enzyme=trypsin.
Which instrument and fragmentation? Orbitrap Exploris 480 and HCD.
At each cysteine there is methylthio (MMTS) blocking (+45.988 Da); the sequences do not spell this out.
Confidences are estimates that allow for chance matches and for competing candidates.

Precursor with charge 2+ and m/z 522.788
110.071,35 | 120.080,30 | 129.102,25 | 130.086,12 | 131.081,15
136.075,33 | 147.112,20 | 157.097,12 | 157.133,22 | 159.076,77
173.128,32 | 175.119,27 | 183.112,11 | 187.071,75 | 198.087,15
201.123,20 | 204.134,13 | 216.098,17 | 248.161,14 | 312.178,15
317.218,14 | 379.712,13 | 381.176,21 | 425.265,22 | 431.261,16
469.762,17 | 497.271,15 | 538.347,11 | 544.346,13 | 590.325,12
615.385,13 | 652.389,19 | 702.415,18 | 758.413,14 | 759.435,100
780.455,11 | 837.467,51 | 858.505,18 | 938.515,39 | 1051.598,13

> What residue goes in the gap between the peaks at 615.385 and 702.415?
The difference is 87.030, which corresponds to serine (S), residue mass 87.032.

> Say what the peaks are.
  147.112 y1 +K
  204.134 y2 +G
  317.218 y3 +L
  431.261 y4 +N
  544.346 y5 +L
  615.385 y6 +A
  702.415 y7 +S
  759.435 y8 +G
  858.505 y9 +V
  187.071 b2 +DA
  129.102 y1-H2O
  130.086 y1-NH3
  159.076 a2
  157.097 internal VG
  198.087 internal GSA-H2O
  216.098 internal GSA

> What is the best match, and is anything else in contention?
DAVGSALNLGK
Est. probability: 99%
Other candidates: none found

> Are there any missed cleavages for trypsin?
Count: 0.

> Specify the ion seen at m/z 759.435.
The peak at m/z 759.435 is assigned to y8, which represents the last 8 residues (GSALNLGK), charge 1+.